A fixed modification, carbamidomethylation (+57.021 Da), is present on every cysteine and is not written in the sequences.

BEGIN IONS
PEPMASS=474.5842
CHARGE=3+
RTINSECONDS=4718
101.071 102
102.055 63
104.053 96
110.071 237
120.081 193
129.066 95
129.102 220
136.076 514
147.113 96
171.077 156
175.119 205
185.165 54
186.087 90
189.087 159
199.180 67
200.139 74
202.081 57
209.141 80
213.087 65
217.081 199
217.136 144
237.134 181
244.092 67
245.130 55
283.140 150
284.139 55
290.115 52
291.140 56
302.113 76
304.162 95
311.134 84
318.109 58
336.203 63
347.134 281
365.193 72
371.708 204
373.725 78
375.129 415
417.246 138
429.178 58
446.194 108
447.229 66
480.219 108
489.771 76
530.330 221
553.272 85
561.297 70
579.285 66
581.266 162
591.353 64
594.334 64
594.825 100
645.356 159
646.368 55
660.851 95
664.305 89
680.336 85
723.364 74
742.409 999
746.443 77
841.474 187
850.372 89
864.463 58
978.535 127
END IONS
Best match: TDQVHVPDLLER
Confidence: firm, 99%
Elemental formula: C61H100N18O21 | Calculated mass: 1420.7310 Da | Error: -0.2 ppm | Bonds covered: 10 of 11 | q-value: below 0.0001 | Measured neutral mass: 1420.731 Da | Order not fixed by the main ion series: Q3-V4
Identified fragments: 101.071 is imm. Q, 102.055 is imm. E, 110.071 is imm. H, 175.119 is y1, 189.087 is a2, 209.141 is internal VH-CO, 213.087 is internal PD, 217.081 is b2, 237.134 is internal VH, 244.092 is internal DQ, 291.140 is b5++, 304.162 is y2, 336.203 is internal VHV, 365.193 is internal QVH, 371.708 is y6++, 417.246 is y3, 480.219 is internal DQVH, 489.771 is y8++, 530.330 is y4, 553.272 is a5, 581.266 is b5, 594.334 is y10-H2O++, 594.825 is y10-NH3++, 645.356 is y5, 660.851 is y11++, 680.336 is b6, 742.409 is y6, 841.474 is y7, 978.535 is y8

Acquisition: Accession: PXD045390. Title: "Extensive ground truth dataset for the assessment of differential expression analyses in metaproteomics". Protease: trypsin. Setup: Orbitrap Exploris 480, HCD.